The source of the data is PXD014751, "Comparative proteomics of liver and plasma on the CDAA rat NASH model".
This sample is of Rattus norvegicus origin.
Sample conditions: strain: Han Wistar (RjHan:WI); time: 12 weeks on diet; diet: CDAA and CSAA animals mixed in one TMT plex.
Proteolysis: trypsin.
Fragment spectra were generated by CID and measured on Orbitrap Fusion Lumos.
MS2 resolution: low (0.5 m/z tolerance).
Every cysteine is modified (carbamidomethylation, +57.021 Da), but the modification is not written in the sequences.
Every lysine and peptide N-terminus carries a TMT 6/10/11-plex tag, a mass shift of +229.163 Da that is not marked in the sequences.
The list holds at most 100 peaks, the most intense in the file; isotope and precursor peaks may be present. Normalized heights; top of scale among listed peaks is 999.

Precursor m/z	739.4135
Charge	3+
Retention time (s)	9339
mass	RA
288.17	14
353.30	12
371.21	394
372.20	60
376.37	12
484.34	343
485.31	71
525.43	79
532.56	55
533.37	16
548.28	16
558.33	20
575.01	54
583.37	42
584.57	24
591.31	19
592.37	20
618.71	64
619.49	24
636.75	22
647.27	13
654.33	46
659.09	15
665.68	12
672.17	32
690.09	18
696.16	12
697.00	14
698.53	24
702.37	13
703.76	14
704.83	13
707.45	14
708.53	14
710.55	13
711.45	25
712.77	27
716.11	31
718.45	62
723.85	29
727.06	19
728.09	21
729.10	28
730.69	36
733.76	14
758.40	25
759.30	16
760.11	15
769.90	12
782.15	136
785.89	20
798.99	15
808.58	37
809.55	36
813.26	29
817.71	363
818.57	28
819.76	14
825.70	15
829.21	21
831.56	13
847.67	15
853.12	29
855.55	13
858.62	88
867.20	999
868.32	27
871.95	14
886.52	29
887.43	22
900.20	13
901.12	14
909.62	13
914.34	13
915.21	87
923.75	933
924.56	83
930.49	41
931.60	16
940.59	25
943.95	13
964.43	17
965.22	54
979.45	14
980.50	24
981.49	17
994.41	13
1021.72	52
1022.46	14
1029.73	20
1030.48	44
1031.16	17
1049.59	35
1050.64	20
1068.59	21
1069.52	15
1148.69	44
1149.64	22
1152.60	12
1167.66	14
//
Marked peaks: 371.21: y3+, 484.34: y4+, 583.37: y5+, 654.33: y6+, 711.45: y7+, 940.59: y9+, 1068.59: y10+, 758.40: b5+, 886.52: b6+, 1049.59: b7+, 1148.69: b8+, 782.15: b12++, 817.71: b13++, 867.20: b14++, 923.75: b15++, 372.20: y3+ M+1, 485.31: y4+ M+1, 759.30: b5+ M+1, 1050.64: b7+ M+1, 1069.52: y10+ M+1
First choice: TQVTVQYVQDNGAVIPVR (secure)
PTMs: only the fixed ones
Elemental formula: C95[13C]4H163N26[15N]O30
Theoretical neutral mass: 2215.2164 Da
Precursor error: +1.0 ppm
Matched intensity: 64%
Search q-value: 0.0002
Taxon: Rattus norvegicus
Observed mass: 2215.219 Da
Stretches of unproven order: T1-V5, D10-N11, P16-R18